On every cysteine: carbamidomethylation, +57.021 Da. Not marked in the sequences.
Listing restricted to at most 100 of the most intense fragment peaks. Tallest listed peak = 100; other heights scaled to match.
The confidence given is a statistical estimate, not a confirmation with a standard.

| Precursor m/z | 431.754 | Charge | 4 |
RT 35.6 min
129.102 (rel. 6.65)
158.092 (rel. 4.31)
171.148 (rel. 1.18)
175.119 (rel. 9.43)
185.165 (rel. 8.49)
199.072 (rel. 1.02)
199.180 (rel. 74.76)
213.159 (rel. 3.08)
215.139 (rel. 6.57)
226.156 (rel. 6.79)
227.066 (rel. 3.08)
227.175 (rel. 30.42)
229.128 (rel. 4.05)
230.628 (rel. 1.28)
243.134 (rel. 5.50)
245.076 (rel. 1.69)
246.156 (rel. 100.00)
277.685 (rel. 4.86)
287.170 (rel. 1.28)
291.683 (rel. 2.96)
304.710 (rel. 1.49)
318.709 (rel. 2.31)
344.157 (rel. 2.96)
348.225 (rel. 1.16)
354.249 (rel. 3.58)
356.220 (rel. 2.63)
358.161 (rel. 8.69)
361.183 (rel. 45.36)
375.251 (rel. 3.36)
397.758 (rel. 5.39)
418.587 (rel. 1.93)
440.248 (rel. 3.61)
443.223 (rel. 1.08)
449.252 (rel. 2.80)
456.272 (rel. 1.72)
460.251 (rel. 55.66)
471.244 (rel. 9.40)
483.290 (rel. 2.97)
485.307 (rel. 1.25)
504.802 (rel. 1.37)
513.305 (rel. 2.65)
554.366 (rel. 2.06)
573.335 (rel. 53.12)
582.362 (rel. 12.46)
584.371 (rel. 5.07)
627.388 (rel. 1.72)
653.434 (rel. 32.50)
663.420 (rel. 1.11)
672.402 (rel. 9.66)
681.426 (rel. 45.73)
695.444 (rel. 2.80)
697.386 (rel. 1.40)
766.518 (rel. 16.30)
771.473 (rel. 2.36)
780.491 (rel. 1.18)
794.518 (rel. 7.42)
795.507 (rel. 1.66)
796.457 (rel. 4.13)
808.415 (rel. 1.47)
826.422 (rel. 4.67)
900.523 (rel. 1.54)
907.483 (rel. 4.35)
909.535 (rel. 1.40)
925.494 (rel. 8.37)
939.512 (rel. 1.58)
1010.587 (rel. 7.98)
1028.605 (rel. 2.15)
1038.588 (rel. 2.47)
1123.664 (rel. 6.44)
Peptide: LIEDPKKEVVIVDAR, 0.99
Chemical formula: C77H134N20O24 | Calculated mass: 1722.9880 Da | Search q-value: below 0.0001 | Source protein: Rhodanese domain-containing protein (SMACR_01709, A0A8S9A5G5) | Protein positions: 126-140 | Organism: Sordaria macrospora | Order not fixed by the main ion series: P5-K6
Annotated peaks:
246.156	y2
199.180	a2
460.251	y4
573.335	y5
681.426	PKKEVV internal
361.183	y3
227.175	b2
582.362	PKKEV internal
672.402	y6
175.119	y1
471.244	b4
358.161	IED internal
185.165	VI-CO internal
1010.587	y9-H2O
226.156	PK internal
215.139	IE-CO internal
243.134	IE internal
158.092	y1-NH3
229.128	y2-NH3
354.249	PKK internal
213.159	VI internal
227.066	ED-H2O internal
483.290	PKKE internal
344.157	y3-NH3
356.220	b3
771.473	y7
1028.605	y9
418.587	y11³⁺
627.388	y11²⁺
245.076	ED internal
900.523	y8
230.628	y4²⁺
287.170	y5²⁺
485.307	KKEV internal
443.223	y4-NH3

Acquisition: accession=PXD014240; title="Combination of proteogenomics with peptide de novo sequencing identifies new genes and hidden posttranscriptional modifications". The sample was obtained from Sordaria macrospora. The sample: strain: R19027 (wild type); genotype: wild type; genome: PRJNA391581; material: mycelium; time: 7 days; medium: BMM liquid medium; method: trypsin digestion, pH 8. The sample was digested using trypsin.